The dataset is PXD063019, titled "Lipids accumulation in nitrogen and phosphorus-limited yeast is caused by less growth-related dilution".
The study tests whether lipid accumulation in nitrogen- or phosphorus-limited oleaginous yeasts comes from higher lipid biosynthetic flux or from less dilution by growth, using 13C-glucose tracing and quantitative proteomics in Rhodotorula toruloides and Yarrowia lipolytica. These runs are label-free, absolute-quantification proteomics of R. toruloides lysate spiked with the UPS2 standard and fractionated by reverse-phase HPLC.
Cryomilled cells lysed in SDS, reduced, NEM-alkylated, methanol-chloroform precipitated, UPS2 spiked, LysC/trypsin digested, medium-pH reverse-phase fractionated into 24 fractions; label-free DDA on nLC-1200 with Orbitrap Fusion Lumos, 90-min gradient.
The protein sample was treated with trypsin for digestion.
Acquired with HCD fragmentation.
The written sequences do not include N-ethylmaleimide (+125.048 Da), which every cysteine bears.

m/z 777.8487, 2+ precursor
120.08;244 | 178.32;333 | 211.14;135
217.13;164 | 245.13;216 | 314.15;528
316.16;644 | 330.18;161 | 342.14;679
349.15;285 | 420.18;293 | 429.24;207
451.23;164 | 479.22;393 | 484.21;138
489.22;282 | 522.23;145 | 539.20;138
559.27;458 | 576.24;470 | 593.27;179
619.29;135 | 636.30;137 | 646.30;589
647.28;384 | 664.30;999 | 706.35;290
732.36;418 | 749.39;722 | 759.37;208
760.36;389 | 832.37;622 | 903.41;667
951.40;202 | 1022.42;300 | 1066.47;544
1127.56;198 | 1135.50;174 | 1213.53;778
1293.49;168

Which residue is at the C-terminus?
K, lysine.

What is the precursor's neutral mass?
1553.683 Da [(m/z − 1.00728) × 2].

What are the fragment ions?
559.27 -> y5; 646.30 -> y6 +S; 832.37 -> y7 +W; 903.41 -> y8 +A; 1066.47 -> y9 +Y; 1213.53 -> y10 +F; 342.14 -> b2 +LC; 489.22 -> b3 +F; 314.15 -> a2; 120.08 -> F immonium

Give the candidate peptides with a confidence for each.
LCFYAWSPDEAK (prob. 99%)

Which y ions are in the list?
y5, y6, y7, y8, y9 and y10.

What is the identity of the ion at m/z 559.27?
The annotation at m/z 559.27 is y5, which stands for the last 5 residues (PDEAK), charge 1+.